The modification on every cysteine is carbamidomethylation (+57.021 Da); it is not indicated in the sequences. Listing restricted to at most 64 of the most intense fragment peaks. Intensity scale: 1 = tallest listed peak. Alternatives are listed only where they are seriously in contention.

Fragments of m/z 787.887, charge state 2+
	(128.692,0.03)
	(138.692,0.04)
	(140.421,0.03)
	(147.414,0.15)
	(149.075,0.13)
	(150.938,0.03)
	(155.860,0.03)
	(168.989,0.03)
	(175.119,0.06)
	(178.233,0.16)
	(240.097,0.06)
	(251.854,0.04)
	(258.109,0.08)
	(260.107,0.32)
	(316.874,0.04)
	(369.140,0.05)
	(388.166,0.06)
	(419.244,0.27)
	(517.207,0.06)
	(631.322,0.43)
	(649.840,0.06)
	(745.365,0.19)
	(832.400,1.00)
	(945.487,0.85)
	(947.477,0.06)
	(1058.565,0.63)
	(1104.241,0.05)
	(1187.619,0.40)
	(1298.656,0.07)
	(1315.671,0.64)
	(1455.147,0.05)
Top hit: MQQELLSNPDMLR - secure, 99%
PTMs: none | Elemental formula: C65H111N19O22S2 | Calculated mass: 1573.7592 Da | Intensity explained: 84% | Bond coverage: 9 of 12 | Neutral mass: 1573.759 Da | Order not fixed by the main ion series: M1-Q2, P9-D10, M11-L12
Peak identities:
ion	m/z
y1	175.119
y3	419.244
y5	631.322
y6	745.365
y7	832.400
y8	945.487
y9	1058.565
y10	1187.619
y11	1315.671
b2	260.107
b3	388.166
b4	517.207
y11-NH3	1298.656
internal-QE-H2O	240.097
internal-QE	258.109

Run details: Species listed for the study: Spodoptera frugiperda and Trichoplusia ni. Digestion was done with trypsin. Fragments with a clear isotope pattern were recalculated as singly charged ions.